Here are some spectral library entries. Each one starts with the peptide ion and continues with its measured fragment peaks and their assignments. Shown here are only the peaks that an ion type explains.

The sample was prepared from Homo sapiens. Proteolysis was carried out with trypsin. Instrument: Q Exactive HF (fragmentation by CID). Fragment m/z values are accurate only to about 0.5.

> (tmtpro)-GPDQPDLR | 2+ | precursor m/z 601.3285
175.1|28 = y1
271.1|50 = y2-17
288.2|740 = y2
362.2|39 = b1
403.2|40 = y3
483.3|34 = y4-17
500.2|27 = y4
574.3|917 = b3
575.3|175 = b3 M+1
592.5|191 = p-18^2+
610.3|56 = y5-18
611.3|100 = y5-17
628.3|521 = y5
629.2|69 = y5 M+1
702.4|130 = b4
703.3|23 = b4 M+1
897.5|25 = b6-17
914.4|999 = b6
915.4|128 = b6 M+1
1027.6|44 = b7
Assignment confidence: confident, 99%